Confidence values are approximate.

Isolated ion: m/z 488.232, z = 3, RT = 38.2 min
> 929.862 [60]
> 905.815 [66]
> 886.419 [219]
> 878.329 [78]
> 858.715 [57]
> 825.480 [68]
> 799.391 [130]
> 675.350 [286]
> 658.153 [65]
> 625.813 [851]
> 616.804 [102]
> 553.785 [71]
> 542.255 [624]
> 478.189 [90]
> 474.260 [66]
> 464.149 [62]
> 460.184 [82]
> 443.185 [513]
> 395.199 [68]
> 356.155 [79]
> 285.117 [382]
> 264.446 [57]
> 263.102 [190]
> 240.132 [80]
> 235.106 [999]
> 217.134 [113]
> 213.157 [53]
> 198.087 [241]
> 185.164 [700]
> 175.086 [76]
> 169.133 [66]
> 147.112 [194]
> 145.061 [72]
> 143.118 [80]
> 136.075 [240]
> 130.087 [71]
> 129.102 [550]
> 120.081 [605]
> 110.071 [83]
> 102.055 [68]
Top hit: DFGSAVSGSLVSAHE (secure, 99%)
Modified residues: none; Molecular formula: C62H95N17O24; Share of listed intensity explained: 58%; Cleavages seen: 8 of 14; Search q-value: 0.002; Neutral mass: 1461.674 Da; Stretches of unproven order: D1-F2, G3-A5, G8-L10, H14-E15
Matched peaks:
* 235.106 = a2
* 185.164 = int(LV-CO)
* 542.255 = y5
* 120.081 = immonium F
* 443.185 = y4
* 285.117 = y2
* 886.419 = y9
* 263.102 = b2
* 799.391 = y8
* 478.189 = b5
* 110.071 = immonium H
* 460.184 = b5-H2O
* 356.155 = y3
* 145.061 = int(GS)
* 102.055 = immonium E
* 395.199 = int(VSAH)
* 213.157 = int(LV)

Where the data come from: Sample conditions: organism: Tityus metuendus; material: crude soluble venom; extract: multi-enzymatic limited digestion (trypsin, Glu-C, chymotrypsin); method: nanoLC-MS/MS, Q Exactive Plus, positive mode, DDA Top12. Fragmentation mode: HCD.